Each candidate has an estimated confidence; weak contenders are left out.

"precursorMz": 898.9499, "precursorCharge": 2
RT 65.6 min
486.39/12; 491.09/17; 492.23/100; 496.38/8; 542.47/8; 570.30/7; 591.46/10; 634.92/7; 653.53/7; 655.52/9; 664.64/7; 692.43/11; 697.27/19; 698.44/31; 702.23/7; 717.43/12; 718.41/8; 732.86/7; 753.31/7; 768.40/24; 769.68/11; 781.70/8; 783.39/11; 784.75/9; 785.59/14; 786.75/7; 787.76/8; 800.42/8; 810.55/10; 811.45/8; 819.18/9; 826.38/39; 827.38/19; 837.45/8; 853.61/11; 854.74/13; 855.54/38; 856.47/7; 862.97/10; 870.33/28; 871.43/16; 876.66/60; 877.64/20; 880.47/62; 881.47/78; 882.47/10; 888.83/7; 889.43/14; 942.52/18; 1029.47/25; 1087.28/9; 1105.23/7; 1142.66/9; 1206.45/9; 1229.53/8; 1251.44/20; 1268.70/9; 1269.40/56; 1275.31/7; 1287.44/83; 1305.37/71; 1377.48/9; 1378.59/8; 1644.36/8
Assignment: TTYDSSLSSYTVPLEK(+6.02), confident, 99%
PTMs: a heavy SILAC label on K16
Formula: C73[13C]6H123N17O30
Backbone bonds with an ion: 7 of 15
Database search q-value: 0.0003
Protein match: Ataxin-2-like protein (Atxn2l, Q7TQH0)
Residues: 266-281
Fragment ions: 492.23: y4, 591.46: y5 +V, 692.43: y6 +T, 855.54: y7 +Y, 1029.47: y9 +SS, 1142.66: y10 +L, 1229.53: y11 +S, 655.52: b6, 768.40: b7 +L, 1206.45: b11, 1305.37: b12 +V, 1287.44: b12-H2O, 942.52: y8 or b9, 856.47: y7 isotope

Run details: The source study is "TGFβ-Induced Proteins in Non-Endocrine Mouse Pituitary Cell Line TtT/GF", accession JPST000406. The sample was obtained from Mus musculus. Conditions of this sample: strain: TtT/GF; material: cultured cells; silac mix: vehicle (light) and SB431542 TGFβ receptor I inhibitor (heavy); fraction: fraction 3. Protein digestion was performed with trypsin. The mass spectrometer was LTQ Orbitrap. Fragment m/z values are accurate only to about 0.5.